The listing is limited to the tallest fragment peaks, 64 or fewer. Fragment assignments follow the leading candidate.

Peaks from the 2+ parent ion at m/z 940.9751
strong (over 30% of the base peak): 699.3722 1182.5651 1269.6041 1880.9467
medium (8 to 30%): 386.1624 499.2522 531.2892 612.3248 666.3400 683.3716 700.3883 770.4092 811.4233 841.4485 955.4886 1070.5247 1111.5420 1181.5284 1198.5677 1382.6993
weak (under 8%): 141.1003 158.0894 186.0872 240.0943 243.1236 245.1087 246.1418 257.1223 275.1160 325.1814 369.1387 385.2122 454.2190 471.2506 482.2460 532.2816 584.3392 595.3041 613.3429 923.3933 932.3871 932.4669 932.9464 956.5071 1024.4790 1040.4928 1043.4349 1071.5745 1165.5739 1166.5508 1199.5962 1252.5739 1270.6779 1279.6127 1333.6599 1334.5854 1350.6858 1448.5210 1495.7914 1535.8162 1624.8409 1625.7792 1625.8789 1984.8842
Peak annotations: 158.09 is a2, 186.09 is b2, 240.09 is b3-NH3, 257.12 is b3, 369.14 is b4-NH3, 386.16 is b4, 471.25 is a5, 499.25 is b5, 531.29 is y5, 584.34 is a6, 595.30 is b6-NH3, 612.32 is b6, 666.34 is b7-NH3, 683.37 is b7, 699.37 is y7, 770.41 is y8, 811.42 is b8, 841.45 is y9, 932.47 is parent-NH3(2+), 955.49 is y10, 1040.49 is b10, 1070.52 is y11, 1111.54 is b11, 1181.53 is y12-NH3, 1182.57 is b12, 1198.57 is y12, 1252.57 is y13-NH3, 1269.60 is y13, 1279.61 is b13, 1333.66 is b14-NH3, 1350.69 is b14, 1382.70 is y14, 1495.79 is y15, 1624.84 is y16
Putative peptide: NAAELIAQDNAAPAPSTAR
How sure: firm, 99%
Modified residues: none
Formula: C78H129N25O29
Calculated mass: 1879.9388 Da
Precursor mass error: -1.7 ppm
Intensity explained: 69%
Bond coverage: 13 of 18
Neutral mass: 1879.936 Da
Stretches of unproven order: N1-A2, P15-R19

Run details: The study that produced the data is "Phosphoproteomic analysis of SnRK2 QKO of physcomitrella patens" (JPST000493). The proteins were cleaved with trypsin. MS/MS acquired on TripleTOF 5600.